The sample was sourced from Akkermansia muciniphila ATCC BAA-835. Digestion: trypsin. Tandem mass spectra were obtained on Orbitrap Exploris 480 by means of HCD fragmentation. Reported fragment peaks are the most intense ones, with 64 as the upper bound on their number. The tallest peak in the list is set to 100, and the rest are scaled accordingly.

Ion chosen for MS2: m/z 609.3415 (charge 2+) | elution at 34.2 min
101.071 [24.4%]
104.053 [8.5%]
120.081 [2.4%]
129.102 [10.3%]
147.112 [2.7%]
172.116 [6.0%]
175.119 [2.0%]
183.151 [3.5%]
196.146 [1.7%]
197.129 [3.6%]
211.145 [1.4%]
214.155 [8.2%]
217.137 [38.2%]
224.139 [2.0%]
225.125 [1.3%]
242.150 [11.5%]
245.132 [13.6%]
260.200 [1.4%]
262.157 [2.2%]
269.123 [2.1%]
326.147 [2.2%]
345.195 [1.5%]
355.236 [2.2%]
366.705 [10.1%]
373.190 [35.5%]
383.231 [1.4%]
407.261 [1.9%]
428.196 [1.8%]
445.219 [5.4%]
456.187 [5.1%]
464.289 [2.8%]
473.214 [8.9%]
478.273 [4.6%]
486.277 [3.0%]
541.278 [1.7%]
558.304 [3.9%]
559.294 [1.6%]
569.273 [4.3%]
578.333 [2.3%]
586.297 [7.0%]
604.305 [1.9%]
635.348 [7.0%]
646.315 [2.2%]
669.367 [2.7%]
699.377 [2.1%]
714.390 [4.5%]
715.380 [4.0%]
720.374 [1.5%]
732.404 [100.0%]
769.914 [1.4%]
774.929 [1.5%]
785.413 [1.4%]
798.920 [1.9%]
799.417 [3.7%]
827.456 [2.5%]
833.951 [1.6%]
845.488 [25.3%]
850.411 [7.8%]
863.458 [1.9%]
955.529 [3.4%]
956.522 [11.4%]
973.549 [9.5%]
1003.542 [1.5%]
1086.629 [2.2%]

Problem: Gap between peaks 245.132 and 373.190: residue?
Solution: With a residue mass of 128.059, glutamine (Q) matches the gap of 128.058.

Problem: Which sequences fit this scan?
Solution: MLQLPGNGFIK
Match probability: 0.99

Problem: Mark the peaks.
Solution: 732.404 = y7, 217.137 = a2, 373.190 = b3, 845.488 = y8, 101.071 = imm(Q), 245.132 = b2, 242.150 = int(LQ), 956.522 = y9-NH3, 129.102 = y1-H2O, 366.705 = y7(2+), 973.549 = y9, 473.214 = int(PGNGF), 104.053 = imm(M), 214.155 = int(LQ-CO), 586.297 = int(PGNGFI), 635.348 = y6, 715.380 = y7-NH3, 183.151 = int(LP-CO), 486.277 = b4, 464.289 = y4, 147.112 = y1, 120.081 = imm(F), 578.333 = y5, 1086.629 = y10, 326.147 = int(PGNG), 355.236 = int(LQL), 269.123 = int(PGN), 407.261 = y3, 345.195 = a3, 211.145 = int(LP), 260.200 = y2

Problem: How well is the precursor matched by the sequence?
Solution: Calc. m/z 609.3392, error +3.8 ppm.

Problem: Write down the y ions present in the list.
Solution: y1, y2, y3, y4, y5, y6, y7, y8, y9 and y10.

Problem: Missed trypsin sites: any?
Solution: None present.